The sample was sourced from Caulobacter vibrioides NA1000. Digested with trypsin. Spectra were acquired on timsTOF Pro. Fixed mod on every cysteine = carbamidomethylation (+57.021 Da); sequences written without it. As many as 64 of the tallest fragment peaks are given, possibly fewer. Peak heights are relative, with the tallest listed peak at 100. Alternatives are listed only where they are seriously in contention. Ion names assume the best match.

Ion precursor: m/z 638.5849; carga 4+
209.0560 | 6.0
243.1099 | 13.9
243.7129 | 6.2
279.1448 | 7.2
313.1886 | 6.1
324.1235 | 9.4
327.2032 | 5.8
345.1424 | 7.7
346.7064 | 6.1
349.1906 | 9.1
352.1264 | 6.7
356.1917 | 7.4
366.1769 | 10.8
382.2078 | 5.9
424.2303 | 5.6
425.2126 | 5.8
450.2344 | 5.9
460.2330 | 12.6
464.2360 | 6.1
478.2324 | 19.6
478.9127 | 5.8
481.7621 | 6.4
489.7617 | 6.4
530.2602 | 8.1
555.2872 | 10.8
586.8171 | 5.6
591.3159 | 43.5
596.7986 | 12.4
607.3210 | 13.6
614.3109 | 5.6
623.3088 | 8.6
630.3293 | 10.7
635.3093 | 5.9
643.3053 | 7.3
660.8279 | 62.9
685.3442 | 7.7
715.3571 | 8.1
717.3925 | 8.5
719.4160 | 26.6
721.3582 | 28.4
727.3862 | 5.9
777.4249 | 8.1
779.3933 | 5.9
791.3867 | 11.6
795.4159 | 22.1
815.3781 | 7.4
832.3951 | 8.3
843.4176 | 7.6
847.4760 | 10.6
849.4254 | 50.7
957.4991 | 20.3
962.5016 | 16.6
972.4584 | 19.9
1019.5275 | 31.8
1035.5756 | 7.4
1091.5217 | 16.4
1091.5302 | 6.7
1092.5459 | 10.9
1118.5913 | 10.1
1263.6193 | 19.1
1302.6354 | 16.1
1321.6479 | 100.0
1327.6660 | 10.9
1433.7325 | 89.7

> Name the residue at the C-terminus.
K, that is, lysine.

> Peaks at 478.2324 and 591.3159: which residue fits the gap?
The interval measures 113.0835 and matches leucine or isoleucine (L/I), residue mass 113.0841.

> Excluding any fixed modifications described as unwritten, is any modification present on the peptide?
No, there is none to report.

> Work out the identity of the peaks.
y3	349.1906
y4	478.2324
y5	591.3159
y6	719.4160
y7	847.4760
y9	1091.5302
y10²⁺	596.7986
y11	1263.6193
y12²⁺	660.8279
y13	1433.7325
y15²⁺	795.4159
b2	243.1099
b3	356.1917
b6	721.3582
b8	849.4254
b8²⁺	425.2126
b9	962.5016
b9²⁺	481.7621
b10	1019.5275
b11	1118.5913
y11-H2O²⁺	623.3088
y12-H2O	1302.6354
b8-NH3	832.3951
b16-H2O²⁺	779.3933
internal GVLG	327.2032
internal GATD	345.1424
internal VHE	366.1769

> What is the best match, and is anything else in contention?
NQIVHEGAIGVLGATDEQKLEMAK - 0.99